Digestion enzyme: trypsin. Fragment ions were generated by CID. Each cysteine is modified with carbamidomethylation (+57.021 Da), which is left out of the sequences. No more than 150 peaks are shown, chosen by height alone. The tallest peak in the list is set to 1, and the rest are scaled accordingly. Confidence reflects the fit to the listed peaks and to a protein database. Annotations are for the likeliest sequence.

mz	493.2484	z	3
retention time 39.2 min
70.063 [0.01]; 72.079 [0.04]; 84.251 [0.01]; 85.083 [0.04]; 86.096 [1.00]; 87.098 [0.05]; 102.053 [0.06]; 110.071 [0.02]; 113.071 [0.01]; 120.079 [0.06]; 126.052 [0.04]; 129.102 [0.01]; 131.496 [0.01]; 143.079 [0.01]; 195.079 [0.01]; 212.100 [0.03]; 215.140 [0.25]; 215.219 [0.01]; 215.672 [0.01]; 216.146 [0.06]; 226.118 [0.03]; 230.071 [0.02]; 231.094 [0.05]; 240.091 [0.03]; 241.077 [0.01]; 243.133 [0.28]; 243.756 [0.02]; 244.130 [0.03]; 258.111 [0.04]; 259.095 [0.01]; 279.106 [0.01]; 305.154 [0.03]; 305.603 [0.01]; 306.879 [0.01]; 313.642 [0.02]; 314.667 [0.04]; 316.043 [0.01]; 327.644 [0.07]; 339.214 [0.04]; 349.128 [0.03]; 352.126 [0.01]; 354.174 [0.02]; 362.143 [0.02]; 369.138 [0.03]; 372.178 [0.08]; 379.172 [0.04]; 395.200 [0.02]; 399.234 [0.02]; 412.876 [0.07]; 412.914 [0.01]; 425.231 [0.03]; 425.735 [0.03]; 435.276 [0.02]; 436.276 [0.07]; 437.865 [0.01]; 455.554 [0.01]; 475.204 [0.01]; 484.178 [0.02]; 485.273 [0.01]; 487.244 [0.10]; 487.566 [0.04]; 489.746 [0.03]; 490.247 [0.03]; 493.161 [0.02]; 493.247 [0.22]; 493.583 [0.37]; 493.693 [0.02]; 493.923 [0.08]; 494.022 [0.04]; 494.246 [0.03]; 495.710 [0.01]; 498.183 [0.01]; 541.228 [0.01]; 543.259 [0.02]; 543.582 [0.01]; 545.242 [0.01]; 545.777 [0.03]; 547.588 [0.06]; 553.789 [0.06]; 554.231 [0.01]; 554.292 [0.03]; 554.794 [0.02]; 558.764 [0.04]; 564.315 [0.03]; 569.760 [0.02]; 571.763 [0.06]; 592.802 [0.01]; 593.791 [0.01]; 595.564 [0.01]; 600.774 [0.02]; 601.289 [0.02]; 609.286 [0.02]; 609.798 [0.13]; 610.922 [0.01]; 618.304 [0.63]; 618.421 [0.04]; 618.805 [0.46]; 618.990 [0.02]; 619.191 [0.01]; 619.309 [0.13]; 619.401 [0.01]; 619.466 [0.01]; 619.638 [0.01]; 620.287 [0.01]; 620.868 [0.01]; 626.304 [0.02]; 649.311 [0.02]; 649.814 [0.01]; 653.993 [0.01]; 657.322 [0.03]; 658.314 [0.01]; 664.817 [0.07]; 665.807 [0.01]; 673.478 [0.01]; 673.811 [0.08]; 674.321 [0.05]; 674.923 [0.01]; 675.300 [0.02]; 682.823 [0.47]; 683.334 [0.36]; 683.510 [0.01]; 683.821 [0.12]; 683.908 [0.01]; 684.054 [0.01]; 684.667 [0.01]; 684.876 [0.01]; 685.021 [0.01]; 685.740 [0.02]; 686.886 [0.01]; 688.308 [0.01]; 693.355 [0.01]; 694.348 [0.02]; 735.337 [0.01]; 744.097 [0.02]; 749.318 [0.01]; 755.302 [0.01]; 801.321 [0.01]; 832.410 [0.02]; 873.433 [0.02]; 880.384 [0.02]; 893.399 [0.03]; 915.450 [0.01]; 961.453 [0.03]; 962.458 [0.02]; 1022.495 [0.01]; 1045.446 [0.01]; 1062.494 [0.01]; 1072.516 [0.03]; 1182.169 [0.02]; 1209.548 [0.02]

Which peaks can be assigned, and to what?
86.096  imm L/I
87.098  imm L/I isotope
120.079  imm F
215.140  a_2+
216.146  a_2+ isotope
243.133  b_2+
305.154  y_2-NH3+
372.178  b_3+
425.231  y_6++
425.735  y_6++ isotope
435.276  y_3+
455.554  y_10+++
487.244  prec-H2O+++
487.566  prec-NH3+++
489.746  y_7++
493.247  prec+++
493.583  prec+++ isotope
553.789  y_8++
554.292  y_8++ isotope
554.794  y_8++ 2nd isotope
564.315  y_4+
609.286  y_9-H2O++
609.798  y_9-NH3++
618.304  y_9++
618.805  y_9++ isotope
619.309  y_9++ 2nd isotope
673.811  y_10-H2O++
674.321  y_10-NH3++
682.823  y_10++
693.355  y_5+

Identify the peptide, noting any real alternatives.
LEEQEREEIFR - 0.99